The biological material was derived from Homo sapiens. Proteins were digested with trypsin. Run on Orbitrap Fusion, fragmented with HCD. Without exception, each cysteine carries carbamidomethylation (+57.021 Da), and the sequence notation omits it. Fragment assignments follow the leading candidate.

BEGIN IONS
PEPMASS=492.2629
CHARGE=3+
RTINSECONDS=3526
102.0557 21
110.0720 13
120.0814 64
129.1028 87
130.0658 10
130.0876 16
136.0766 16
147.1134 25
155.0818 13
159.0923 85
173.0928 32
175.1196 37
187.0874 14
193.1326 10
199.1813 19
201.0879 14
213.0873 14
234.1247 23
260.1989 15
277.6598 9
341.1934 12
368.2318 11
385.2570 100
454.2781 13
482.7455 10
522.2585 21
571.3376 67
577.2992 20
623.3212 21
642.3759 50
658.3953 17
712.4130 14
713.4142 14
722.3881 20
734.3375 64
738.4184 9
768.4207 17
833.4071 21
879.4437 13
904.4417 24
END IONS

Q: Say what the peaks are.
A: y1 +R = 175.1196, y3 +PL = 385.2570, y3++ = 193.1326, y4 +W = 571.3376, y5 +A = 642.3759, y10++ = 623.3212, b4 = 522.2585, b6 +PD = 734.3375, b7 +V = 833.4071, b8 +A = 904.4417, y3-NH3 = 368.2318, y4-NH3++ = 277.6598, internal PD = 213.0873, immonium E = 102.0557, immonium Y = 136.0766, immonium W = 159.0923

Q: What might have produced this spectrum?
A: KTEYPDVAWPLR [confident, 99%]

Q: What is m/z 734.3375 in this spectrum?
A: The m/z 734.3375 peak is b6, meaning the first 6 residues (KTEYPD), charge 1+.

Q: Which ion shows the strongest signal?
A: m/z 385.2570 is identified as y3, representing the last 3 residues (PLR), charge 1+.

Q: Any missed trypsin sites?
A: Missed after K1; count 1.